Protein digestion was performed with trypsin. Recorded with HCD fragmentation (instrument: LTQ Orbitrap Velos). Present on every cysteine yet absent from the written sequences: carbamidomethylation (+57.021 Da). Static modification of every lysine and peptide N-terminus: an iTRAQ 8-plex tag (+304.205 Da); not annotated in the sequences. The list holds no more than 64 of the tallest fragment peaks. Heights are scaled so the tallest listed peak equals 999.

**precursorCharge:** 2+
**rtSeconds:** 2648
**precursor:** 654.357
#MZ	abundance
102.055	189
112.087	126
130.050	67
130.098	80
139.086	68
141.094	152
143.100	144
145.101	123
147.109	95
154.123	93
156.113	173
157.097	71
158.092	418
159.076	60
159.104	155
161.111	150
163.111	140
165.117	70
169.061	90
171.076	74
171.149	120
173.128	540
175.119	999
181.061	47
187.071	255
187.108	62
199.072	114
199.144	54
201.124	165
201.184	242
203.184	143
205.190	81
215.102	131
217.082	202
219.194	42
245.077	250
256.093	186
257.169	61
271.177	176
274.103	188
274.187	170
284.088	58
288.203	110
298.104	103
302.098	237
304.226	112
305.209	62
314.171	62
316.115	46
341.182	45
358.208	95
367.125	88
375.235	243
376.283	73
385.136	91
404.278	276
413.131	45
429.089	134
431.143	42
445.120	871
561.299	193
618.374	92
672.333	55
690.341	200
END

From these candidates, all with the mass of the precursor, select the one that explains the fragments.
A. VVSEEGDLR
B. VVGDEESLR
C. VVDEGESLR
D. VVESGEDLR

It's C: VVDEGESLR. Ion types: b and y; matched: 3 for A, 4 for B, 7 for C and 3 for D.

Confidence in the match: secure
Marked peaks:
175.119  y1
288.203  y2
375.235  y3
561.299  y5
690.341  y6
404.278  b1
618.374  b3
158.092  y1-NH3
271.177  y2-NH3
358.208  y3-NH3
672.333  y6-H2O
376.283  a1
256.093  GES-H2O internal
274.103  GES internal
284.088  DEG-H2O internal
298.104  EGE-H2O internal
302.098  DEG internal
316.115  EGE internal
431.143  DEGE internal
102.055  imm E
112.087  imm R-NH3
305.209  tag ion